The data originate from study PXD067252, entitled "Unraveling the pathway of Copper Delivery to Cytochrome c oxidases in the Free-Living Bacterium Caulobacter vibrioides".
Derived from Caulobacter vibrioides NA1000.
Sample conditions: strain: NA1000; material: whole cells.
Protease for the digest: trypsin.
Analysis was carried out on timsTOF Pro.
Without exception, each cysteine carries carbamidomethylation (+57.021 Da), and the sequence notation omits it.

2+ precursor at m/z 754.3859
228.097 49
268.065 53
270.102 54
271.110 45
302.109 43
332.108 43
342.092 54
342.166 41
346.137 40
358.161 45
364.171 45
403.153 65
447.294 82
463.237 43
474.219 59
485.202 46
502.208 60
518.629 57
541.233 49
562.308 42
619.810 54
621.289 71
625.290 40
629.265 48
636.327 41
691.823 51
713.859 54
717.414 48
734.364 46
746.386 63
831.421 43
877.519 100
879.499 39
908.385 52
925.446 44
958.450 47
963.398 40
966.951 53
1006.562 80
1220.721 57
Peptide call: ASEDVENAFVSLVK, 90%
Precursor error: +0.4 ppm; Matched intensity: 19%; Cleavages seen: 4 of 13; Protein: Outer membrane efflux protein (CCNA_01863, A0A0H3C7L5); Residues the ladder does not order: A1-D4, N7-F9, V10-K14
Peak annotations:
| m/z | ion |
|---|---|
| 403.153 | b4 |
| 474.219 | a5 |
| 502.208 | b5 |
| 877.519 | y8 |
| 963.398 | b9 |
| 1006.562 | y9 |